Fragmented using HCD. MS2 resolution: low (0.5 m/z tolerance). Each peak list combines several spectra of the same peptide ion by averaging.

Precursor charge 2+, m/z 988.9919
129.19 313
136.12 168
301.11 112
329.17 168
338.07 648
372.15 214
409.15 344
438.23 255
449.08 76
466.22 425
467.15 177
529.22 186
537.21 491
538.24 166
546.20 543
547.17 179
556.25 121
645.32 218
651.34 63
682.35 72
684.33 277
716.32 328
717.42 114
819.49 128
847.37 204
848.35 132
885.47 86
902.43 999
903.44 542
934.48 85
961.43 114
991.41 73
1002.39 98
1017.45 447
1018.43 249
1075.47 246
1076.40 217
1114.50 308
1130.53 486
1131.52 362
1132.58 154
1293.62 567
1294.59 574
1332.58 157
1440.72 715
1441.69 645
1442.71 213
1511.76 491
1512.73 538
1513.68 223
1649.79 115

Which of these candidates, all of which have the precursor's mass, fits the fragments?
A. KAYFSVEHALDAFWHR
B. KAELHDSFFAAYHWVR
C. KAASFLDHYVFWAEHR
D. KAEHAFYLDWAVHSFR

Choice D (KAEHAFYLDWAVHSFR).

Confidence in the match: firm, 99%
Peak labels: 136.12: imm Y; 301.11: a3; 329.17: b3; 409.15: y3; 438.23: a4; 449.08: b4-NH3; 466.22: b4; 467.15: b4 M+1; 529.22: y4-NH3; 537.21: b5; 538.24: b5 M+1; 546.20: y4; 547.17: y4 M+1; 645.32: y5; 684.33: b6; 716.32: y6; 717.42: y6 M+1; 819.49: a7 or b14-H2O(2+); 847.37: b7; 848.35: b7 M+1; 885.47: y7-NH3; 902.43: y7; 903.44: y7 M+1; 1017.45: y8; 1018.43: y8 M+1; 1075.47: b9; 1130.53: y9; 1131.52: y9 M+1; 1293.62: y10; 1294.59: y10 M+1; 1332.58: b11; 1440.72: y11; 1441.69: y11 M+1; 1511.76: y12; 1512.73: y12 M+1